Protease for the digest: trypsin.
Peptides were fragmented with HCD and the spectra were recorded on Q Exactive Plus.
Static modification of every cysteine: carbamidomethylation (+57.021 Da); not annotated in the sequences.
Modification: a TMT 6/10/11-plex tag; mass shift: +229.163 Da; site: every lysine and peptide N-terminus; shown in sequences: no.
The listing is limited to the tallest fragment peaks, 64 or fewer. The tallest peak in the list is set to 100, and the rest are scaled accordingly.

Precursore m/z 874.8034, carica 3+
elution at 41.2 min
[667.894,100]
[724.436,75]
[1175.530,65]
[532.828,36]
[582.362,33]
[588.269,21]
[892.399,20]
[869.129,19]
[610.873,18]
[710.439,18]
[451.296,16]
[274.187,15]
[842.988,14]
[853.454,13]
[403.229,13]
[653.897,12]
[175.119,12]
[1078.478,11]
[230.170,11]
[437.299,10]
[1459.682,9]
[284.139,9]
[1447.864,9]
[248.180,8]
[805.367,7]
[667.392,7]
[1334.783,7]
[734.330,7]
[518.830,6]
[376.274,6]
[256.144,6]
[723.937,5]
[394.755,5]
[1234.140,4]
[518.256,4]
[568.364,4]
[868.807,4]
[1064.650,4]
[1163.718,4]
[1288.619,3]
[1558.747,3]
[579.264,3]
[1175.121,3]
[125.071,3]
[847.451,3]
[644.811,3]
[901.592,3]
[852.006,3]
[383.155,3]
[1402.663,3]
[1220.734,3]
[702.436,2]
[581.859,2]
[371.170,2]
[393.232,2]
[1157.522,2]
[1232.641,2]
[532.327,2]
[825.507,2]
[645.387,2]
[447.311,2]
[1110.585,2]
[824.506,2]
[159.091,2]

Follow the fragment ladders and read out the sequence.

The precursor has m/z 874.8034 and charge 3+, which gives a neutral mass of 2621.388 Da.

y ions: C-terminus first, starting mass water plus a proton (19.018):
y1 175.119: +156.101 = R
y2 274.187: +99.068 = V
y3 403.229: +129.042 = E
y4 518.256: +115.027 = D
y6 734.330: +216.074 = a gap that may be D + T, or E + S (this step gives no order)
y7 805.367: +71.037 = A
y8 892.399: +87.032 = S
y9 1078.478: +186.079 = W
y10 1175.530: +97.052 = P
y11 1288.619: +113.089 = L/I
y12 1402.663: +114.044 = N
y13 1459.682: +57.019 = G
y14 1558.747: +99.065 = V
Mass difference, last y ion to MH+: 1063.65 = a stretch of undetermined residues

With a proton (1.007) as the starting point, the b ladder from the N-terminus reads:
b(n) 901.592: +900.585 = a stretch of undetermined residues
b(n) 1064.650: +163.058 = Y
b(n) 1163.718: +99.068 = V
b(n) 1220.734: +57.016 = G
b(n) 1334.783: +114.049 = N
b(n) 1447.864: +113.081 = L/I

Together the steps give (900.585 Da)YVGNLPWSA(216.074 Da)DEVR, with each open stretch written as its mass. I and L are not distinguished.

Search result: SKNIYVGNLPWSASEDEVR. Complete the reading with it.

Gap 900.585 -> [TMT6plex]-SK[TMT6plex]NI (900.580)
Gap 216.074 -> SE (216.075)
Whole peptide: calculated 2621.386 Da, measured 2621.388.

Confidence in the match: high, 99%
Interpreted peaks: 175.119 y1+, 274.187 y2+, 403.229 y3+, 518.256 y4+, 734.330 y6+, 805.367 y7+, 892.399 y8+, 1078.478 y9+, 1175.530 y10+, 588.269 y10++, 1288.619 y11+, 644.811 y11++, 1402.663 y12+, 1459.682 y13+, 1558.747 y14+, 394.755 b3++, 901.592 b4+, 451.296 b4++, 1064.650 b5+, 532.828 b5++, 1163.718 b6+, 582.362 b6++, 1220.734 b7+, 610.873 b7++, 1334.783 b8+, 667.894 b8++, 1447.864 b9+, 724.436 b9++, 1110.585 b16++, 1157.522 y10-H2O+, 579.264 y10-H2O++, 869.129 parent-NH3+++, 256.144 internal PW-CO, 284.139 internal PW, 371.170 internal PWS, 159.091 imm W, 230.170 tag ion